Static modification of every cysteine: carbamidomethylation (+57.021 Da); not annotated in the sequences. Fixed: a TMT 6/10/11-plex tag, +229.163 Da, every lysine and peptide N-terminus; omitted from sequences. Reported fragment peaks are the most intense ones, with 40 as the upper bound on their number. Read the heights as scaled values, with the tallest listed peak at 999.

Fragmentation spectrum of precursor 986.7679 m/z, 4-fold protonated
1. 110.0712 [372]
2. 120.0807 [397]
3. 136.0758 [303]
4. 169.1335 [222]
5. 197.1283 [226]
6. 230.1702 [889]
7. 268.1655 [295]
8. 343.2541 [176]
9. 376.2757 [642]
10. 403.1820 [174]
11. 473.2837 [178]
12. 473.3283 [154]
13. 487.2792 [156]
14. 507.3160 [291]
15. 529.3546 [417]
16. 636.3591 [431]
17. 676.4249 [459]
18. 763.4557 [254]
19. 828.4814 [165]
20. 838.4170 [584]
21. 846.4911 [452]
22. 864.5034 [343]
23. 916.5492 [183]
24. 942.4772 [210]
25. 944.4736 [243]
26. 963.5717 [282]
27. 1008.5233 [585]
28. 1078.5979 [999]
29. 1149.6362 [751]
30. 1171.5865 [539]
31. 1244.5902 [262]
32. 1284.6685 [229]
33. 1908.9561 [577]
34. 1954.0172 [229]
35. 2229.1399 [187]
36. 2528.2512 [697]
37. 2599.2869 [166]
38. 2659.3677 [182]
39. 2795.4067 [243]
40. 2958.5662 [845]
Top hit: LSVFSTVDAPVAPSDKGMDHFLYGLSDEMK (prob. 99%)
Mods: only the fixed ones
Formula: C169[13C]12H282N37[15N]3O53S2
Calculated monoisotopic mass: 3943.0356 Da
Explained intensity: 77%
Backbone bonds with an ion: 18 of 29
Taxon: Homo sapiens
Neutral mass: 3943.042 Da
Annotation: 110.0712 is immonium H, 120.0807 is immonium F, 136.0758 is immonium Y, 169.1335 is PV-CO internal, 197.1283 is PV internal, 230.1702 is cleaved tag, 268.1655 is APV internal, 343.2541 is b1, 376.2757 is y1, 403.1820 is STVD internal, 507.3160 is y2, 529.3546 is b3, 636.3591 is y3, 676.4249 is b4, 763.4557 is b5, 838.4170 is y5, 846.4911 is b6-H2O, 864.5034 is b6, 963.5717 is b7, 1008.5233 is y7, 1078.5979 is b8, 1149.6362 is b9, 1171.5865 is y8, 1284.6685 is y9, 2229.1399 is y15, 2528.2512 is y18, 2599.2869 is y19, 2795.4067 is y21

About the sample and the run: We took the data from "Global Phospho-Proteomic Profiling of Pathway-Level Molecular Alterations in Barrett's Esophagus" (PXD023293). The sample derives from Homo sapiens. Conditions of this sample: material: esophageal biopsy; multiplexed: Barrett's esophagus, paired adjacent normal and non-Barrett's control biopsies. Protease for the digest: trypsin. The mass spectrometer was Q Exactive HF-X. Where isotope peaks gave a fragment's charge, it was converted to its singly charged m/z.